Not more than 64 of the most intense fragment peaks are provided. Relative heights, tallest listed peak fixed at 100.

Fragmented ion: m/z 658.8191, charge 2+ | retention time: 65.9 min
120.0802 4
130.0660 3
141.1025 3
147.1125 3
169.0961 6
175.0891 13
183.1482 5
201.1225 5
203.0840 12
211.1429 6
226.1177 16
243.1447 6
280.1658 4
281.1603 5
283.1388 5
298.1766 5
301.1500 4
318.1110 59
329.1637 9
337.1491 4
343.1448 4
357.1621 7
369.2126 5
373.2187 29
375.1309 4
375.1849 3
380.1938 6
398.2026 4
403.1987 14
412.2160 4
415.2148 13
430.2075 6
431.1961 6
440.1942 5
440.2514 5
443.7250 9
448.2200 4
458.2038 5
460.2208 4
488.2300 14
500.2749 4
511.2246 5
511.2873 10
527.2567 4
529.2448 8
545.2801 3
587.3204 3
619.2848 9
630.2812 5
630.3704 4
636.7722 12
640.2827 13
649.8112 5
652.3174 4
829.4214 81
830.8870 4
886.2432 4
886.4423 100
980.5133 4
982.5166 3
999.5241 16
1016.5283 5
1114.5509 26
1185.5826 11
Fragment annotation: 175.0891 = a2; 183.1482 = internal-PL-CO; 203.0840 = b2; 211.1429 = internal-PL; 318.1110 = b3; 373.2187 = y3; 403.1987 = a4; 415.2148 = y7(2+); 431.1961 = b4; 443.7250 = y8(2+); 619.2848 = y5; 649.8112 = p-H2O(2+); 829.4214 = y7; 886.4423 = y8; 999.5241 = y9; 1114.5509 = y10; 1185.5826 = y11
Best candidate: MADLGPLMDPTR (high, 99%)
Chemical formula: C55H93N15O18S2
Mass error: -2.1 ppm
Bond coverage: 7 of 11
Order not fixed by the main ion series: P6-L7, M8-D9, P10-R12

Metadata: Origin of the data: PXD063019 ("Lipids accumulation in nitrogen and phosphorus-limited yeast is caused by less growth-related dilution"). The study's record names Yarrowia lipolytica and Rhodotorula toruloides. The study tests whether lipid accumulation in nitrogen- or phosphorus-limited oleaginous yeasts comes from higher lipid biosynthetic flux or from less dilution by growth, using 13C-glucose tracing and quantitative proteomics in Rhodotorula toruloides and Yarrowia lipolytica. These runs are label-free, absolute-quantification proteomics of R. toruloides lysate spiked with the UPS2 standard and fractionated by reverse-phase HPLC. Experimental condition: strain: IFO0880; material: cells; method: label-free data-dependent acquisition, Orbitrap Fusion Lumos. Protein cleavage by trypsin. Ions fragmented via HCD.